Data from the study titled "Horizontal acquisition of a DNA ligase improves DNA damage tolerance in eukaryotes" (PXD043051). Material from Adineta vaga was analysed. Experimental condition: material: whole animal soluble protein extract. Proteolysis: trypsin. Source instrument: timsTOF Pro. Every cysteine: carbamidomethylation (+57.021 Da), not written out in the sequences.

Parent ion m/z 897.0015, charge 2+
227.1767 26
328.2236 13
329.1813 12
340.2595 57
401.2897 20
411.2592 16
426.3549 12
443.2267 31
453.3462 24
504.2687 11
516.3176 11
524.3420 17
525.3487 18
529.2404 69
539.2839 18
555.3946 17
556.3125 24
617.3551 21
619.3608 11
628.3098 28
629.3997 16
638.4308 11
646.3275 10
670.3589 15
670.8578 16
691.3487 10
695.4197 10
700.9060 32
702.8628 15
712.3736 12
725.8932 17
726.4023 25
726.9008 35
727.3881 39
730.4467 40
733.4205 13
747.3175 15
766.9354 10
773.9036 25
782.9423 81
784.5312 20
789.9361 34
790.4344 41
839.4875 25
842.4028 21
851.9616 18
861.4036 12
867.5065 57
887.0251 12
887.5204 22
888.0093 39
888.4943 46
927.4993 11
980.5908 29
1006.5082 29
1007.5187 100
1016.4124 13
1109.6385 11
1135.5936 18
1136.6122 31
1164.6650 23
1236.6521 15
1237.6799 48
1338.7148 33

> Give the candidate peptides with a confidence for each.
#1 TLNNIQELHTLDIIR, probability 99%

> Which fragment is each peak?
401.29 y3; 516.32 y4; 629.40 y5; 730.45 y6; 867.51 y7; 980.59 y8; 1109.64 y9; 1237.68 y10; 619.36 y10²⁺; 789.94 y13²⁺; 329.18 b3; 443.23 b4; 556.31 b5; 539.28 b5-NH3; 888.01 prec-H2O²⁺; 888.49 prec-NH3²⁺; 790.43 y13²⁺+i

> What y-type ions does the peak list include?
y3, y4, y5, y6, y7, y8, y9, y10 and y13.

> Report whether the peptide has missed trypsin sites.
Zero.